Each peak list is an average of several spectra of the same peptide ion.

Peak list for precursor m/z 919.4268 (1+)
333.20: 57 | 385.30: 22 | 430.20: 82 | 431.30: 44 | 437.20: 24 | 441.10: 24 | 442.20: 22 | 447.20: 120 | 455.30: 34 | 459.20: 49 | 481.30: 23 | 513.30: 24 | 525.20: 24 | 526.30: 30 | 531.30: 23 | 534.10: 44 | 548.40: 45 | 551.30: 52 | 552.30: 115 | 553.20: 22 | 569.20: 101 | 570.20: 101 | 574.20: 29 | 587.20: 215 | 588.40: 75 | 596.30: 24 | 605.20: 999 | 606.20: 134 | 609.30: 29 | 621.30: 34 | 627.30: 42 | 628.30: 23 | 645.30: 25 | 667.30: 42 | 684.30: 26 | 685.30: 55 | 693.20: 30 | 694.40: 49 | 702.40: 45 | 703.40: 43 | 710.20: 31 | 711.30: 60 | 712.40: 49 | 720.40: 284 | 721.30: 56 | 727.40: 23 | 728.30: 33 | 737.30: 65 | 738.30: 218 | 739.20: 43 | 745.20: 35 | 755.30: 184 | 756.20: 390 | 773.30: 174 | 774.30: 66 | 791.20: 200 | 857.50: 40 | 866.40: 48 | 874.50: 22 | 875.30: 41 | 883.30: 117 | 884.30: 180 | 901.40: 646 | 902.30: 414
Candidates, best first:
#1 GAADGTNWK [almost certain]
Monoisotopic mass: 918.4195 Da
Bond coverage: 5 of 8
From protein: D-galactose/methyl-galactoside binding periplasmic protein MglB (mglB, P0AEE5)
Peak identities:
430.20	y3-NH3
447.20	y3
569.20	b7-H2O
587.20	b7
605.20	y5
606.20	y5 isotope
720.40	y6
721.30	y6 isotope
755.30	b8-H2O
756.20	b8-NH3
773.30	b8 or y7-H2O
791.20	y7
901.40	precursor-H2O

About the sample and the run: The analysed material came from Escherichia coli. Peptides were fragmented with CID. Fragment tolerance: 0.5 m/z.